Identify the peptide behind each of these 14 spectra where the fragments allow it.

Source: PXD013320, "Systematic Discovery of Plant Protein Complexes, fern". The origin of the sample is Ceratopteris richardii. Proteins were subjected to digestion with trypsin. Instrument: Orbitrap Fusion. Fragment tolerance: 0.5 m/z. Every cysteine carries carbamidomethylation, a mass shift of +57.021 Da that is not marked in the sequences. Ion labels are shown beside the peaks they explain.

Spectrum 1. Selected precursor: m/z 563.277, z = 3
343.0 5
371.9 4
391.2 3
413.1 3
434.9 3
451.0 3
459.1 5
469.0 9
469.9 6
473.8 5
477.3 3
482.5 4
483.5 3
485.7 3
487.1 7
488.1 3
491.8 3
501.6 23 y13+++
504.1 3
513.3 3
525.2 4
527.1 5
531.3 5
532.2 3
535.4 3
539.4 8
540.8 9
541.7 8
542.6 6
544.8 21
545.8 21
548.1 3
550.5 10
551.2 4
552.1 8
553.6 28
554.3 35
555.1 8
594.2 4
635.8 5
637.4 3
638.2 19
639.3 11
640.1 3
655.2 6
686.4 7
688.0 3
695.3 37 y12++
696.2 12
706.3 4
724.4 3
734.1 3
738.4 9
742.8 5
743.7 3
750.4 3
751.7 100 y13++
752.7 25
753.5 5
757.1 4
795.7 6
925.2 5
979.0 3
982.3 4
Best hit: ALIDSSKDDSLEHEK isolated at M+1
Probability correct: 0.99
PTMs: none
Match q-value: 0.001
Precursor neutral mass: 1686.809 Da (M+1 peak)

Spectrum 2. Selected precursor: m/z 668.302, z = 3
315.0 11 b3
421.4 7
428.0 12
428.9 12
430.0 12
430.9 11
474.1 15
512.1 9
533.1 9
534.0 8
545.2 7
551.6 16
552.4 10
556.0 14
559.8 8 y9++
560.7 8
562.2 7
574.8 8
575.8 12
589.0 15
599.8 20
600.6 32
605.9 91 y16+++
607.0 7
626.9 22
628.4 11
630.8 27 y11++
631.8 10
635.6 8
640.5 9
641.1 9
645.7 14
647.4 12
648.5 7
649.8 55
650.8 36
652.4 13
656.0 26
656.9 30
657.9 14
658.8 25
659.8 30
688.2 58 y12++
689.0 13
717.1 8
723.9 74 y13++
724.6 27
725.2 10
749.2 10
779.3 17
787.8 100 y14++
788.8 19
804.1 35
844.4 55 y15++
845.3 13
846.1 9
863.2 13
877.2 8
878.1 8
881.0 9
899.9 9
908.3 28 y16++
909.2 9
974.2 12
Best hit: GEQLQADAAYDGNEHVER isolated at M+1
Probability correct: 0.90
PTMs: none
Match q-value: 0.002
Precursor neutral mass: 2001.884 Da (M+1 peak)

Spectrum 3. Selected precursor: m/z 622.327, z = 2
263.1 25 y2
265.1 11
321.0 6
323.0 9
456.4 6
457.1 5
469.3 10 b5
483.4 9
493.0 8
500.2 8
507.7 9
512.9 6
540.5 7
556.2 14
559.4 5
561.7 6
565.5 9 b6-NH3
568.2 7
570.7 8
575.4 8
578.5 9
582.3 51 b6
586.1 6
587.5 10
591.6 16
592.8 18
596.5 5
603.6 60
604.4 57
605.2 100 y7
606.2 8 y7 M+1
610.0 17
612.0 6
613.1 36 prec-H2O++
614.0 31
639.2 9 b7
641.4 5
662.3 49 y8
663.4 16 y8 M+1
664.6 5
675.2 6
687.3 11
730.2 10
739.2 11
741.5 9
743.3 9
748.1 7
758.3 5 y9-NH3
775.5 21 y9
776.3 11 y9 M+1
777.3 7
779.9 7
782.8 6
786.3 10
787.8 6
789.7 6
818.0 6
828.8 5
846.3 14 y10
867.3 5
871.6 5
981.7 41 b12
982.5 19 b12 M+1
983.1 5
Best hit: IGQVALGGGGGNPF
Probability correct: 0.65
Precursor neutral mass: 1242.639 Da

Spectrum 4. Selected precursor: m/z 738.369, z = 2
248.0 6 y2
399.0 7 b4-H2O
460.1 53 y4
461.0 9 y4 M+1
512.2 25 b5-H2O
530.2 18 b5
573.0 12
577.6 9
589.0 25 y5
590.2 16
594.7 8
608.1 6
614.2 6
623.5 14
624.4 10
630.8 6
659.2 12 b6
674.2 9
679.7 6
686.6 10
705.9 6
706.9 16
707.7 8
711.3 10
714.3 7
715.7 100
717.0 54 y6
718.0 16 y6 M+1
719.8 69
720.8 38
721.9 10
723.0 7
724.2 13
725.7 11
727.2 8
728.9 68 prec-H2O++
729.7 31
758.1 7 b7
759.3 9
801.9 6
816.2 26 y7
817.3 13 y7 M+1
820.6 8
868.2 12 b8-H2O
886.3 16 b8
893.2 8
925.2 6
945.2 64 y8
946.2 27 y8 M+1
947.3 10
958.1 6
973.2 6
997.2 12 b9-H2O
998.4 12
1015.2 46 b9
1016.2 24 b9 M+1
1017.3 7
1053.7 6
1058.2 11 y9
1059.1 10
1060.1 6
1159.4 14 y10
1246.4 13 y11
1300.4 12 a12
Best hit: DLSTIEVQEPDTK isolated at M+1
Probability correct: 0.99
PTMs: none
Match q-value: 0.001
Precursor neutral mass: 1474.723 Da (M+1 peak)

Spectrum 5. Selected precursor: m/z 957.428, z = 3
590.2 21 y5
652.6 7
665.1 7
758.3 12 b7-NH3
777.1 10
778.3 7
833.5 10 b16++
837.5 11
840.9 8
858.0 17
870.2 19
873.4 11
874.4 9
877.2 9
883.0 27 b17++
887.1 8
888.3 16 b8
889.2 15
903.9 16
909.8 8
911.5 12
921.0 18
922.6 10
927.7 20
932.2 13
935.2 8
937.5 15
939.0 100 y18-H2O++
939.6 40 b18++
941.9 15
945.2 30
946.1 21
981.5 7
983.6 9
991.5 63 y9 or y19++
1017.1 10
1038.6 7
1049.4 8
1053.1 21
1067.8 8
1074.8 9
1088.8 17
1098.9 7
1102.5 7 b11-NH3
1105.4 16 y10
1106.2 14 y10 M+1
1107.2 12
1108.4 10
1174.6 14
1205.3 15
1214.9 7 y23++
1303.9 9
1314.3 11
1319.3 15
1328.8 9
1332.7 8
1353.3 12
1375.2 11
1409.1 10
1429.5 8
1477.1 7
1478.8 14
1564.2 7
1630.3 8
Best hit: EVVNSM[Oxidation]VISSGSTEDNVNDDGNTQDVK isolated at M+1
Probability correct: 0.60
Precursor neutral mass: 2869.262 Da (M+1 peak)

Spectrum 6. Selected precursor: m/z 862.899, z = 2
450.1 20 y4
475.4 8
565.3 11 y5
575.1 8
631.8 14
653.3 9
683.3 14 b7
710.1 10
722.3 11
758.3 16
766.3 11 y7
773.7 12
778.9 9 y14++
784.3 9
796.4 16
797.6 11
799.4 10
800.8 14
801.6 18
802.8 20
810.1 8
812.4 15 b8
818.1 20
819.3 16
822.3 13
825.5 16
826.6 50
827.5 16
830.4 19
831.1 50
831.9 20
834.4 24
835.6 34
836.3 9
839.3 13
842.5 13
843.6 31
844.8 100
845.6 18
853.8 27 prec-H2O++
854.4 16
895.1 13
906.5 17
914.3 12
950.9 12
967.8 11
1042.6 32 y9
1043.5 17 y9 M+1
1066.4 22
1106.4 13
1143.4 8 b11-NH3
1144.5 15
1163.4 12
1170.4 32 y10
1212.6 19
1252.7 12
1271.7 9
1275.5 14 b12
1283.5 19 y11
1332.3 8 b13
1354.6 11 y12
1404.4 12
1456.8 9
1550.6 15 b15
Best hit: PATTALQEM[Oxidation]SNDGAFR
Probability correct: 0.99
PTMs: oxidation on M9
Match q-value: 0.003
Precursor neutral mass: 1723.783 Da
Termini: one end was not made by the enzyme

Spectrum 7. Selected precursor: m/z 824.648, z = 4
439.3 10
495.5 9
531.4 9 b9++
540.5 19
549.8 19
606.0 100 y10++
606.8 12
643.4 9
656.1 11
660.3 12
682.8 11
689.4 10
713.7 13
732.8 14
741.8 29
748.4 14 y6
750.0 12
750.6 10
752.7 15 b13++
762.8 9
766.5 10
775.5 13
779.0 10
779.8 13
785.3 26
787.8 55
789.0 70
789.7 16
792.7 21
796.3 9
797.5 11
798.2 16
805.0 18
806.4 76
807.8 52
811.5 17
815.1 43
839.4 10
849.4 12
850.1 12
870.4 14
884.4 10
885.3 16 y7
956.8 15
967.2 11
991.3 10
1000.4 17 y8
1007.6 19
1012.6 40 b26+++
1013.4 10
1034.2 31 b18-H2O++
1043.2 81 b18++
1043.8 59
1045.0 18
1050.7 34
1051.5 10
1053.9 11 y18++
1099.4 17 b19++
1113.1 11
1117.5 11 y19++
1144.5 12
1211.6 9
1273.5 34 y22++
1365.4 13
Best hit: KTEYVEPLTQGQEHESLDIPDHTEEELK isolated at M+1
Probability correct: 0.90
PTMs: none
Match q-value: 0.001
Precursor neutral mass: 3294.563 Da (M+1 peak)

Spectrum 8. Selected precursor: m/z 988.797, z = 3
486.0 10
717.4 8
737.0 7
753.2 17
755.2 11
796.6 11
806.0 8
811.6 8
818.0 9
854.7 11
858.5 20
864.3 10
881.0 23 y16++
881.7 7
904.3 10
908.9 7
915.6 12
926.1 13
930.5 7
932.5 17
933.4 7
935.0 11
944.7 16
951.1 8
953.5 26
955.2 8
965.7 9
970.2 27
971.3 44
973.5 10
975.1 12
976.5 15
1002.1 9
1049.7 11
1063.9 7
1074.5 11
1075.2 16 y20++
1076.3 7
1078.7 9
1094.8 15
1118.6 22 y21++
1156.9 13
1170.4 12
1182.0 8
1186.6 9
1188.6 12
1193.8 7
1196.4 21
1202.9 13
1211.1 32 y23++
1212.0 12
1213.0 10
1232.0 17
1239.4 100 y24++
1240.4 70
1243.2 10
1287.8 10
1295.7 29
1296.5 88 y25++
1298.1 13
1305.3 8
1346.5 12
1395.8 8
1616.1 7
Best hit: DSAVLGGQSSDSVEQNGNNAHPVEEGPIR isolated at M+1
Probability correct: 0.90
PTMs: none
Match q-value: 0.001
Precursor neutral mass: 2963.369 Da (M+1 peak)

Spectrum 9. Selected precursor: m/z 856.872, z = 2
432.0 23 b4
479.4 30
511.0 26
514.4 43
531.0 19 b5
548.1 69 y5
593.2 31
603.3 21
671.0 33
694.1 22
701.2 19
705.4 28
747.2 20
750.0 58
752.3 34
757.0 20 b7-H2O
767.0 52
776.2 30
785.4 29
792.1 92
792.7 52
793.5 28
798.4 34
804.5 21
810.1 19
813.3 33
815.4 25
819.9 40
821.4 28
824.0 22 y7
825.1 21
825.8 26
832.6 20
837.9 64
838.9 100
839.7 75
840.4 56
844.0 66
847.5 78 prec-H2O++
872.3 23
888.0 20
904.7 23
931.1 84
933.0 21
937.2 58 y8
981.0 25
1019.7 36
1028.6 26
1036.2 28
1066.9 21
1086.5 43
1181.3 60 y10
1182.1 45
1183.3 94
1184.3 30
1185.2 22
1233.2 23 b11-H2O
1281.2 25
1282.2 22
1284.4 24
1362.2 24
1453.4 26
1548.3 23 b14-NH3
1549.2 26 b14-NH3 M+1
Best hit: SDTQVDEIM[Oxidation]ESEANK isolated at M+1
Probability correct: 0.99
PTMs: oxidation on M9
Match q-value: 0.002
Precursor neutral mass: 1711.729 Da (M+1 peak)

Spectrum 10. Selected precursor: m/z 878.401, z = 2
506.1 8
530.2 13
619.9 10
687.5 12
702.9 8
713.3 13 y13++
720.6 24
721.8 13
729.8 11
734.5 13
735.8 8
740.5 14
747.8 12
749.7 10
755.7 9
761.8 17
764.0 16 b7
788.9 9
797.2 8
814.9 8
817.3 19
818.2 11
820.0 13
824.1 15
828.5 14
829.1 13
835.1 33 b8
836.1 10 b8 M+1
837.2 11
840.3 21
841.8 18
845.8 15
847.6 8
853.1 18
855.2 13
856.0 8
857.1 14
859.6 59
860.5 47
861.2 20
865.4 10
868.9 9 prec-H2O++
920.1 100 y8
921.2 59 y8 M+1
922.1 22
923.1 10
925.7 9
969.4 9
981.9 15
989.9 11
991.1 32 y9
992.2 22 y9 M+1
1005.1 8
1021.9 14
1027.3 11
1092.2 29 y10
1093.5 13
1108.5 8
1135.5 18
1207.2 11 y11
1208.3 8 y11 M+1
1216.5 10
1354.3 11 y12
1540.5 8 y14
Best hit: TLDAFDTAPSNM[Oxidation]QEAK isolated at M+1
Probability correct: 0.90
PTMs: oxidation on M12
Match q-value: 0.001
Precursor neutral mass: 1754.787 Da (M+1 peak)

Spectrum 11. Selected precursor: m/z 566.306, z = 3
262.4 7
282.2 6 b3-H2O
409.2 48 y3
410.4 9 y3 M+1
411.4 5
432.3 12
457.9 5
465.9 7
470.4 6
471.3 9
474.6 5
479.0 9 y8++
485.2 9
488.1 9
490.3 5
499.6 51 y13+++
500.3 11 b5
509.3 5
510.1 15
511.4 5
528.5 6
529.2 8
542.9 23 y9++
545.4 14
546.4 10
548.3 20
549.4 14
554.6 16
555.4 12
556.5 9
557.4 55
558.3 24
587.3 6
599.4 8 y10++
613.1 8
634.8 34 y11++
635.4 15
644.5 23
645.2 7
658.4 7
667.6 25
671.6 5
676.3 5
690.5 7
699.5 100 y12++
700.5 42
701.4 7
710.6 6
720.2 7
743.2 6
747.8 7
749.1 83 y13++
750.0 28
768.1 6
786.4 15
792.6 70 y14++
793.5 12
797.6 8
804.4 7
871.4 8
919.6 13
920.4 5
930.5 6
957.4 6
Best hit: ISVEALKPSDTFPHR
Probability correct: 0.99
PTMs: none
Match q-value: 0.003
Precursor neutral mass: 1695.896 Da
Termini: one end was not made by the enzyme

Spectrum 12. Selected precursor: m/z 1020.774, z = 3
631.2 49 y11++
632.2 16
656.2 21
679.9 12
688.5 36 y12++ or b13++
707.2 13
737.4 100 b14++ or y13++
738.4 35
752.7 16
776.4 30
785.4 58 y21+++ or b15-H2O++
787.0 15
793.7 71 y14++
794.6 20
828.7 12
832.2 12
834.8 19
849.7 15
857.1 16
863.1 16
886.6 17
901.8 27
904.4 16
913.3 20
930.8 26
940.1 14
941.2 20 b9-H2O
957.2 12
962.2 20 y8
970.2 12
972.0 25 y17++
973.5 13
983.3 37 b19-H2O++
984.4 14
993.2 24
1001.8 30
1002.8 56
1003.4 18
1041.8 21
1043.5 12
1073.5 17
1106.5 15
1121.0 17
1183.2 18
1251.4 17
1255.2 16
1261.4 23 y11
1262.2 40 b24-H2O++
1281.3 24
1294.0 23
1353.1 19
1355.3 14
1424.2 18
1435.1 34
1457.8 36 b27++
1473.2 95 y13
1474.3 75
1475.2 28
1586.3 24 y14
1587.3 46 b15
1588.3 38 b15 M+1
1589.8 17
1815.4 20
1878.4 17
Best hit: SASTEDDRPSAEEVLPDPSDEGEQENEK
Probability correct: 0.85
PTMs: none
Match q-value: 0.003
Precursor neutral mass: 3059.300 Da
Termini: one end was not made by the enzyme

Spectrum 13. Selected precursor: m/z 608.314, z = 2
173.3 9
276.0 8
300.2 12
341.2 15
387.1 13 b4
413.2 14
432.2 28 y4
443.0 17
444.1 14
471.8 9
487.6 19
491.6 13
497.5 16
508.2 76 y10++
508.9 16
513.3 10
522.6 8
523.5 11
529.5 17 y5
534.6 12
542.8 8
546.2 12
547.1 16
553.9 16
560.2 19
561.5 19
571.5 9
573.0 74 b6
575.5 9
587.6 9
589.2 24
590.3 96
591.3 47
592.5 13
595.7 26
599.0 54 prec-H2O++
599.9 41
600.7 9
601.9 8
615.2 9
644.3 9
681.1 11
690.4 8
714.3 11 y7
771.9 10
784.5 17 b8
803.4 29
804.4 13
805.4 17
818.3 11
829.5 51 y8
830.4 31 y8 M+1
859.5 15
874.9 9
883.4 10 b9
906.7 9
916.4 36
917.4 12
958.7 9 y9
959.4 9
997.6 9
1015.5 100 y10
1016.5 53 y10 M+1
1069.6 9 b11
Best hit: SIGEN[Deamidated]ANPVSVK
Probability correct: 0.55
Next best: SIGENAN[Deamidated]PVSVK (0.45)
The peaks do not settle the modification site.
Precursor neutral mass: 1214.613 Da

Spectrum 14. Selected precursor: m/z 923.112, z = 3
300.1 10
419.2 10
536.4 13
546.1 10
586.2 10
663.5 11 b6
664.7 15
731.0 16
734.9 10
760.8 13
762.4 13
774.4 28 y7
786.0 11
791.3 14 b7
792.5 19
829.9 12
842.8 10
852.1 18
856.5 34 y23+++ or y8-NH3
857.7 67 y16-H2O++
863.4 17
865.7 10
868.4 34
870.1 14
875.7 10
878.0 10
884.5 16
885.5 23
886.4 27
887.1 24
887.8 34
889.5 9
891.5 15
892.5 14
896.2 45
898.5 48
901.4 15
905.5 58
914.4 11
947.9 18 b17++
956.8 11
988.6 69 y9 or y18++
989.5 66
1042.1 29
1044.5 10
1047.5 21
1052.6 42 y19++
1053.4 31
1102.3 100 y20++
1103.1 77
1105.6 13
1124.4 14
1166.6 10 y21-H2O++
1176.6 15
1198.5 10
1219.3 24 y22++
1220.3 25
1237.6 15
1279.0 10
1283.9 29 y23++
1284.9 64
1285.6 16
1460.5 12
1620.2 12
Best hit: AEESFVQPM[Oxidation]TVEGNKDDVVSEQALK isolated at M+1
Probability correct: 0.75
Precursor neutral mass: 2766.314 Da (M+1 peak)